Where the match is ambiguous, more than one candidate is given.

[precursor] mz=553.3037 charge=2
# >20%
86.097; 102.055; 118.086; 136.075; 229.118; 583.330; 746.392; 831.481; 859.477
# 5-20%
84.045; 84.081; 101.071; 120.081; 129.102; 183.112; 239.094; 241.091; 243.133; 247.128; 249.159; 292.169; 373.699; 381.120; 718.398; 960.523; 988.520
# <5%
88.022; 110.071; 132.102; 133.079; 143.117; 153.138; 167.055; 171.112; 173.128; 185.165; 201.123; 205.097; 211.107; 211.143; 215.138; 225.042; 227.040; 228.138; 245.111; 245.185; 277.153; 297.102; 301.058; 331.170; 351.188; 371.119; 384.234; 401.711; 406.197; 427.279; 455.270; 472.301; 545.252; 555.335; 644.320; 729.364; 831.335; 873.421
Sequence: RINAQYLEV [0.98]
PTMs: none
Chemical formula: C49H80N14O15
Bond coverage: 6 of 8
Organism: Homo sapiens
Ion assignments: 84.045 is imm(E-H2O), 86.097 is imm(L/I), 101.071 is imm(Q), 102.055 is imm(E), 118.086 is y1, 136.075 is imm(Y), 215.138 is internal-LE-CO, 228.138 is b4²⁺, 229.118 is y2-H2O, 243.133 is internal-LE, 247.128 is y2, 249.159 is internal-YL-CO, 277.153 is internal-YL, 292.169 is b5²⁺, 373.699 is b6²⁺, 384.234 is b3, 406.197 is internal-YLE, 427.279 is a4, 455.270 is b4, 555.335 is a5, 583.330 is b5, 718.398 is a6, 729.364 is b6-NH3, 746.392 is b6, 831.481 is a7, 859.477 is b7, 960.523 is a8, 988.520 is b8

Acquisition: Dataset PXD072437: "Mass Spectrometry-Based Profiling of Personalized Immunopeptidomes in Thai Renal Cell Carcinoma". Organism: Homo sapiens. Conditions of this sample: material: kidney tumour tissue; clinical group: renal cell carcinoma; extract: HLA class I immunopeptides (W6/32 immunoprecipitation); fraction: 3. The experiment did not involve protease digestion of the sample. Note that the instrument was Q Exactive HF.